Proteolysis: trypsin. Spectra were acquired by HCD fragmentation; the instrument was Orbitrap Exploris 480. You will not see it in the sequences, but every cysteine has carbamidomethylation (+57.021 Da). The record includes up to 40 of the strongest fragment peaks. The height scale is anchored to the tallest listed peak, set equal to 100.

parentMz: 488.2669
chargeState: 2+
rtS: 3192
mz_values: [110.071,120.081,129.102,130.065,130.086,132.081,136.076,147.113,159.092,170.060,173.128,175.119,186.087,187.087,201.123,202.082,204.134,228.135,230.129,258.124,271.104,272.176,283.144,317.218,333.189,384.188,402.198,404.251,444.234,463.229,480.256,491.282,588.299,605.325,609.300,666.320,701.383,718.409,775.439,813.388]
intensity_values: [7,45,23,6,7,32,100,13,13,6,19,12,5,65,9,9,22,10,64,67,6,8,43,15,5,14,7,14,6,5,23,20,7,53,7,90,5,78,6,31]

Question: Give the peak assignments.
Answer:
147.11: y1
204.13: y2
317.22: y3
404.25: y4
491.28: y5
605.33: y6
718.41: y7
258.12: b2
129.10: y1-H2O
130.09: y1-NH3
588.30: y6-NH3
701.38: y7-NH3
444.23: y8-NH3++
230.13: a2
402.20: INSS internal
159.09: imm. W

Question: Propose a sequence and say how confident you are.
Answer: AWINSSLGK
Certainty: very strong, 99%

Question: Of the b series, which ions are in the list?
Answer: b2.